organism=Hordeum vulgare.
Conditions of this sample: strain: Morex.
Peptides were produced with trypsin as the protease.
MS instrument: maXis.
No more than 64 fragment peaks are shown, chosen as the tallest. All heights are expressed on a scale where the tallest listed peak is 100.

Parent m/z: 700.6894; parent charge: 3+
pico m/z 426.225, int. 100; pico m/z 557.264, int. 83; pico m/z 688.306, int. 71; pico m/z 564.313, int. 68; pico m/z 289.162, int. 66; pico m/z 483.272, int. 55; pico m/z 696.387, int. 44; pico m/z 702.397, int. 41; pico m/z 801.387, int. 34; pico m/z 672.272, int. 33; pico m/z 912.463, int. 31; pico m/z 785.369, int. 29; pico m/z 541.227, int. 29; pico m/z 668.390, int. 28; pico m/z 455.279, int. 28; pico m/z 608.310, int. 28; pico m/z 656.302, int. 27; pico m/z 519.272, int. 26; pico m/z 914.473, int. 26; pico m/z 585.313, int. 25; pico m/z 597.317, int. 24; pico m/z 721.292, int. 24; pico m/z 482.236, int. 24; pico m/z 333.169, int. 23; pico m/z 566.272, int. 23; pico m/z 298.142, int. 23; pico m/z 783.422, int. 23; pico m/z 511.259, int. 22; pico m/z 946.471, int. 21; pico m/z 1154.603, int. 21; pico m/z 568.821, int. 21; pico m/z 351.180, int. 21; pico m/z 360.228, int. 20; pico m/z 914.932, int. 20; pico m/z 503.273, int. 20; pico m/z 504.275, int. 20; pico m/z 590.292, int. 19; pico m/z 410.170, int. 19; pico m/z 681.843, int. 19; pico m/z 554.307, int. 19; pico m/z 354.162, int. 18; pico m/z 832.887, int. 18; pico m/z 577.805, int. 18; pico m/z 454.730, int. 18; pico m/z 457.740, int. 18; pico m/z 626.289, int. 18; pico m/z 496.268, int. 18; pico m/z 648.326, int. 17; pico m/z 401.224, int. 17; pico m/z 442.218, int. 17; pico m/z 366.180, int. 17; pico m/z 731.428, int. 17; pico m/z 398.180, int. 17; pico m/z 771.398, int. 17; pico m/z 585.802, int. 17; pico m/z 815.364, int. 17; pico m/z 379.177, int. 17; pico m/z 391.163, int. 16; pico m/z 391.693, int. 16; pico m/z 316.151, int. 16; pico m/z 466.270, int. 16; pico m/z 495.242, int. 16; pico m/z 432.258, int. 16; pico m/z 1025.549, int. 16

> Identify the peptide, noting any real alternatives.
FVVHNVSELELLM[Oxidation]M[Oxidation]HNR (prob. 0.98)

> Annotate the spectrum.
- y2, 289.162
- y3, 426.225
- y7, 946.471
- b4, 483.272
- b5, 597.317
- b6, 696.387
- b7, 783.422
- b8, 912.463
- b9, 1025.549
- b10, 1154.603
- b10(2+), 577.805
- y5-CH4SO, 656.302
- y9-H2O(2+), 585.802
- b9-H2O(2+), 504.275
- a4, 455.279
- a6, 668.390
- internal VSE-H2O, 298.142
- internal VSE, 316.151
- internal VHN, 351.180

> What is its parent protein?
Predicted protein (F2EJZ0), residues 75 to 91.